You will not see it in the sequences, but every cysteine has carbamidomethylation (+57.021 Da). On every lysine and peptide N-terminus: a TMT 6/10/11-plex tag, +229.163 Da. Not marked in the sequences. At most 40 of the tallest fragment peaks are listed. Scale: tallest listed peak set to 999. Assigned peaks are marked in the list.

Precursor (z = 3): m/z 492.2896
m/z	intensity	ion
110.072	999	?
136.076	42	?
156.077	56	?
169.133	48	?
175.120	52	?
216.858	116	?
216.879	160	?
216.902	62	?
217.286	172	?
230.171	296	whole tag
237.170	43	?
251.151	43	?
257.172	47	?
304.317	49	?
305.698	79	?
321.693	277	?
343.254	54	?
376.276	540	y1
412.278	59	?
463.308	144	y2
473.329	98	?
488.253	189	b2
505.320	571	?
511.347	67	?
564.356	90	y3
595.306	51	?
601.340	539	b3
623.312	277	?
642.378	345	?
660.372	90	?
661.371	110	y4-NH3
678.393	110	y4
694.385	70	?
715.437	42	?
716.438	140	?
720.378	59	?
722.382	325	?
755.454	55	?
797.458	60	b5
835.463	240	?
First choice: EELPVNTSK - 99%
PTMs: only the fixed ones
Monoisotopic mass: 1473.8445 Da
Share of listed intensity explained: 30%
Cleavages seen: 6 of 8
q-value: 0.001
Source protein: Protein LYRIC (Mtdh, Q9Z1W6)
Location: 470-478
Neutral mass: 1473.847 Da
Residues whose order the peaks leave open: E1-E2, P4-V5

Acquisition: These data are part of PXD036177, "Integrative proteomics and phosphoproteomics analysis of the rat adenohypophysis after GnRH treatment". This sample is of Rattus norvegicus origin. Conditions of this sample: material: adenohypophysis; multiplexed conditions: negative control and GnRH (gonadorelin) treated. The digesting enzyme was trypsin. Instrument and fragmentation method: Q Exactive HF, HCD.